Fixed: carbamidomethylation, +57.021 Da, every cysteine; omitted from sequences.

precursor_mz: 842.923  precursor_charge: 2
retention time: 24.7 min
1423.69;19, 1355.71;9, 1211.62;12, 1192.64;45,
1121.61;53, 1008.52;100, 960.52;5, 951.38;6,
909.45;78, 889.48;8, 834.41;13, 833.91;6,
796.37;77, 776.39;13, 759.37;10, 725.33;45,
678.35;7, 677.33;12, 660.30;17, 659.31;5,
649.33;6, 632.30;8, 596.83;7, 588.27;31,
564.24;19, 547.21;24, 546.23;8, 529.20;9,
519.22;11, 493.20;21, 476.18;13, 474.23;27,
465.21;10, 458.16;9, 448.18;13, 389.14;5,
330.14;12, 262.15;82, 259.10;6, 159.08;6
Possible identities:
* ASGNYAIVIAHNPDSR (very high, 99%)
Chemical formula: C72H113N23O24; Calculated monoisotopic mass: 1683.8329 Da; Share of listed intensity explained: 92%; Cleavages seen: 11 of 15; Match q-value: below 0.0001; From protein: Large ribosomal subunit protein uL2 (NEZAVI_LOCUS12199, A0A9P0MQL8)
Peaks accounted for: 159.08 = b2 | 259.10 = internal SGN | 262.15 = y2 | 330.14 = b4 | 465.21 = a5 | 474.23 = y4 | 476.18 = b5-NH3 | 493.20 = b5 | 546.23 = b6-H2O | 547.21 = b6-NH3 | 564.24 = b6 | 588.27 = y5 | 596.83 = y11^2 | 649.33 = a7 | 659.31 = b7-H2O | 660.30 = b7-NH3 | 677.33 = b7 | 725.33 = y6 | 759.37 = b8-NH3 | 776.39 = b8 | 796.37 = y7 | 833.91 = precursor-H2O^2 | 834.41 = precursor-NH3^2 | 889.48 = b9 | 909.45 = y8 | 960.52 = b10 | 1008.52 = y9 | 1121.61 = y10 | 1192.64 = y11 | 1211.62 = b12 | 1355.71 = y12 | 1423.69 = b14

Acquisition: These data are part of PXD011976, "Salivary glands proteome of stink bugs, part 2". The sample under study is from Nezara viridula. Sample details: material: salivary glands; sex and stage: mature female; extract: soluble protein extract, trypsin digest. Proteolysis: trypsin. The data come from Q Exactive Plus.